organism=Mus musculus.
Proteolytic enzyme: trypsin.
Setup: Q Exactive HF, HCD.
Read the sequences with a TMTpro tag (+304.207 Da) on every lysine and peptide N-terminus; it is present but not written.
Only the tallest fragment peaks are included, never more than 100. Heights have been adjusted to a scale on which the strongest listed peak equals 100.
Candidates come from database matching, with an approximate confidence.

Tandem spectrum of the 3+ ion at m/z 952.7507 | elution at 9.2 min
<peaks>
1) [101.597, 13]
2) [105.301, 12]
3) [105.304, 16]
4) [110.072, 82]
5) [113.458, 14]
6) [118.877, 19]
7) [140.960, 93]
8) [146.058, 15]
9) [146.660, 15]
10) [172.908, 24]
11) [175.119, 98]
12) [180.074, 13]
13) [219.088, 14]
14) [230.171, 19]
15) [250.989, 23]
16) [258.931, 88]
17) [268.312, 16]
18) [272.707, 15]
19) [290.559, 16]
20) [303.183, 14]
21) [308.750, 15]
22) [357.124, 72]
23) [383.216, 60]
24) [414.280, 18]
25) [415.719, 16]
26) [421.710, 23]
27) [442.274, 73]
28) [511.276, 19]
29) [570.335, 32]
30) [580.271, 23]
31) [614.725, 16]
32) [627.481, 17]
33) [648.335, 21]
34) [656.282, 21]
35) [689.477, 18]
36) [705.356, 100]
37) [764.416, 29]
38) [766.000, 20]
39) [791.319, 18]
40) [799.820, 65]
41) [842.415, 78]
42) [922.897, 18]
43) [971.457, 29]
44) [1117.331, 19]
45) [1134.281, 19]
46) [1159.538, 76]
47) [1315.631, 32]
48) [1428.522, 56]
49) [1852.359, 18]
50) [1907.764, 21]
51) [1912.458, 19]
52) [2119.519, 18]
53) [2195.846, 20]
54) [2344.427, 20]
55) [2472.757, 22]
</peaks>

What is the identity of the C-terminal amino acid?
Arginine, symbol R.

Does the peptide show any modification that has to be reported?
The answer is no.

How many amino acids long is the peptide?
23 amino acid residues.

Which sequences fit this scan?
HQGHSDDDDDDGVSTEHGHQAHR (secure)

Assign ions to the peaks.
- y1, 175.119
- y3, 383.216
- y4, 511.276
- y5, 648.335
- y6, 705.356
- y7, 842.415
- y7++, 421.710
- y8, 971.457
- y10, 1159.538
- y10++, 580.271
- y12, 1315.631
- b1, 442.274
- b2, 570.335
- b4, 764.416
- b9++, 656.282
- b12++, 799.820
- a1, 414.280
- Imm-H, 110.072

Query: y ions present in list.
y1, y3, y4, y5, y6, y7, y8, y10 and y12.

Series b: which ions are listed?
b1, b2, b4, b9 and b12.

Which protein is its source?
Histidine-rich calcium-binding protein (Hrc, Q9WVE4), residues 215 to 237.